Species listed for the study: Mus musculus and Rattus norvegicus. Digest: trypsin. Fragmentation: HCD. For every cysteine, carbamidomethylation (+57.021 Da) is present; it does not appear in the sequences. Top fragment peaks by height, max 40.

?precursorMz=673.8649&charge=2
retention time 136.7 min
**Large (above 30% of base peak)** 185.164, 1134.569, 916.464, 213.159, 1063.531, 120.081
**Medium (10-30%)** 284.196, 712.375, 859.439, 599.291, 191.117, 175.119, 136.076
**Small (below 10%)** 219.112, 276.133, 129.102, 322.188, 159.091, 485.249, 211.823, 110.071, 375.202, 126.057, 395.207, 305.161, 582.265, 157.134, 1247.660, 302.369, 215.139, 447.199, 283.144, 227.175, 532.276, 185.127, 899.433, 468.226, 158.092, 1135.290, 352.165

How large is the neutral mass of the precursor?
1345.715 Da, the result of (m/z minus 1.00728) times 2.

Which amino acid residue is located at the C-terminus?
Arginine, symbol R.

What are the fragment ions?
[(175.119, "y1"), (322.188, "y2"), (485.249, "y3"), (599.291, "y4"), (712.375, "y5"), (859.439, "y6"), (916.464, "y7"), (1063.531, "y8"), (532.276, "y8^2"), (1134.569, "y9"), (1247.660, "y10"), (213.159, "b2"), (284.196, "b3"), (158.092, "y1-17"), (305.161, "y2-17"), (468.226, "y3-17"), (582.265, "y4-17"), (899.433, "y7-17"), (185.164, "a2"), (157.134, "int. IA-28"), (185.127, "int. IA"), (191.117, "int. AF-28"), (219.112, "int. AF"), (276.133, "int. AFG"), (352.165, "int. FGF"), (375.202, "int. FLN"), (120.081, "imm. F"), (136.076, "imm. Y")]

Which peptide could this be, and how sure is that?
VIAFGFLNYFR
Confidence: secure
Other contenders: none

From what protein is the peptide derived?
Voltage-dependent R-type calcium channel subunit alpha-1E (Cacna1e, Q61290, Mus musculus), residues 1532 to 1542; the same sequence is also encoded elsewhere (other genes: 1).